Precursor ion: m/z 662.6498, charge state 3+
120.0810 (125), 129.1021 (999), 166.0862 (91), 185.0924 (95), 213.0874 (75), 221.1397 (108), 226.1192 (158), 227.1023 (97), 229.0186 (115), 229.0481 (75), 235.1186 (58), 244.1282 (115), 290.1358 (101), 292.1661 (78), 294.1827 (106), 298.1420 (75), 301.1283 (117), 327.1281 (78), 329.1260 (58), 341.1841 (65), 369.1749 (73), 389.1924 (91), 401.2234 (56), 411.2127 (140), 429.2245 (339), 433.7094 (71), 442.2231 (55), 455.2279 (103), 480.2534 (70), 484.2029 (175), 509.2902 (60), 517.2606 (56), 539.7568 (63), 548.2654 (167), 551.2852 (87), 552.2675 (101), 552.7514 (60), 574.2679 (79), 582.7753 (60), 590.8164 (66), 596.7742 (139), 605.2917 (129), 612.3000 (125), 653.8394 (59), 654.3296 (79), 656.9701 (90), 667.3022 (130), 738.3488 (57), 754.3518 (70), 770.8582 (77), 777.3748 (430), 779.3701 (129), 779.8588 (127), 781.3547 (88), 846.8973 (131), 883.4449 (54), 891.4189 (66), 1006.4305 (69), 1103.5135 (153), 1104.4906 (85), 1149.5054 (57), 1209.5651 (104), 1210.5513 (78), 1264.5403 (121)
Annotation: 120.0810 is imm(F), 166.0862 is y_1, 185.0924 is int(PD-28), 213.0874 is int(PD), 227.1023 is int(PE), 235.1186 is int(HP), 244.1282 is int(DK), 292.1661 is b_2, 294.1827 is y_2, 298.1420 is int(PEA), 301.1283 is int(YH), 327.1281 is int(NPD), 341.1841 is int(PDK), 369.1749 is int(PEAA), 389.1924 is y_7^2, 401.2234 is a_3, 411.2127 is b_3-18, 429.2245 is b_3, 433.7094 is b_7-17^2, 442.2231 is b_7^2, 455.2279 is int(PDKN), 480.2534 is y_4, 484.2029 is int(PEAAD), 539.7568 is b_9-17^2, 548.2654 is b_9^2, 551.2852 is y_5, 596.7742 is b_10-17^2, 605.2917 is b_10^2, 612.3000 is int(PEAADK), 656.9701 is precursor-17^3, 667.3022 is int(PDKNPD), 770.8582 is y_14-17^2, 777.3748 is y_7, 779.3701 is y_14^2, 846.8973 is b_15^2, 883.4449 is b_7, 891.4189 is y_8, 1006.4305 is y_9, 1103.5135 is y_10, 1209.5651 is b_10
Best candidate: KYHPDKNPDNPEAADKF (secure)
PTMs: none
Monoisotopic mass: 1984.9279 Da
Precursor error: -0.2 ppm
Intensity explained: 61%
Bond coverage: 10 of 16
Measured neutral mass: 1984.928 Da
Order not shown by the fragments: K1-Y2, P4-N7, P11-E12, A14-D15

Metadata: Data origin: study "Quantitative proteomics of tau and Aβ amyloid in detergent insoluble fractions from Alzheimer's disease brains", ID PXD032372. The sample derives from Homo sapiens. Proteins were cut into peptides with Lys-N. Precursors were fragmented using HCD; instrument: Orbitrap Eclipse.